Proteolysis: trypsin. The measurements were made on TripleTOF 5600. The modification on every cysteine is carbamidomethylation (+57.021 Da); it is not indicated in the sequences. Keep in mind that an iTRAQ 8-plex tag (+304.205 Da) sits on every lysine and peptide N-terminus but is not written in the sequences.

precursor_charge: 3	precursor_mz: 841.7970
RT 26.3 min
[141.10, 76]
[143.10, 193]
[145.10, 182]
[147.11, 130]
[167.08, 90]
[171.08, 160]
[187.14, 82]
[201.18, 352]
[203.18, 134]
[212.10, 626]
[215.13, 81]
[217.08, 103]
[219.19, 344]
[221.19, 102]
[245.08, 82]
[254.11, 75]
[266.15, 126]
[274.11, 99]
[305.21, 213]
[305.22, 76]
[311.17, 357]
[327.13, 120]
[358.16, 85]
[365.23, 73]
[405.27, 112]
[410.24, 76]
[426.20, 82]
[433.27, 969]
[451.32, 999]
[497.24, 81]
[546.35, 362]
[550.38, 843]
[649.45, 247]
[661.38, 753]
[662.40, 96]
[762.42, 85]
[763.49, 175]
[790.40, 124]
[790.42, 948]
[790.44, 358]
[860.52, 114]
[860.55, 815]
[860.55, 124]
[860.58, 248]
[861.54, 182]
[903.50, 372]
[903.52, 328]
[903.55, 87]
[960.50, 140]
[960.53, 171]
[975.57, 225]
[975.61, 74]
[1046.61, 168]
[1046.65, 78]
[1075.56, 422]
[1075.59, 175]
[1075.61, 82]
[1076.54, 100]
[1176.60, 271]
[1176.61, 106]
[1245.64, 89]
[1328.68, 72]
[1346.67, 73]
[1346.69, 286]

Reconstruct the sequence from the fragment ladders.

The precursor m/z of 841.7970 at charge 3+ translates to a neutral mass of 2522.369 Da.

y ions read from the C-terminal end; the starting point is water plus a proton (19.018):
y1 451.32: +432.30 = K(+304.21)
y2 550.38: +99.06 = V
y3 649.45: +99.07 = V
y4 763.49: +114.04 = N
y5 860.55: +97.06 = P
y6 975.57: +115.02 = D
y7 1046.61: +71.04 = A
From the last y ion to the whole peptide (MH+): 1476.77 = a gap that this step does not resolve

b-ion ladder, read starting at the N-terminus, from a single proton (1.007):
b1 433.27: +432.26 = Q with the terminal +304.21
b2 546.35: +113.08 = L/I
b3 661.38: +115.03 = D
b4 790.42: +129.04 = E
b5 903.50: +113.08 = L/I
b6 960.53: +57.03 = G
b7 1075.56: +115.03 = D
b8 1176.60: +101.04 = T

Given the precursor mass, the b ion at 1176.60 and the y ion at 1046.61 break bonds that are 301.17 apart: a gap that this step does not resolve

These singly charged ions give only part of the sequence: QLDELGDT{301.17}ADPNVVK. Any L could be I.

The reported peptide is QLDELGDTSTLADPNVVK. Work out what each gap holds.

301.17: STL, 301.164 by calculation
Its calculated mass is 2522.369 Da, and the precursor gives 2522.369.

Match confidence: very strong
Peak labels:
212.10: internal PN
217.08: internal DT
245.08: internal DE
311.17: internal PNV
327.13: internal DPN
358.16: internal LDE
405.27: a1
410.24: internal PNVV
433.27: b1
451.32: y1
546.35: b2
550.38: y2
649.45: y3
661.38: b3
762.42: a4
763.49: y4
790.42: b4
860.55: y5
903.50: b5
960.53: b6
975.57: y6
1046.61: y7
1075.56: b7
1176.60: b8
1245.64: b9-H2O
1346.67: b10-H2O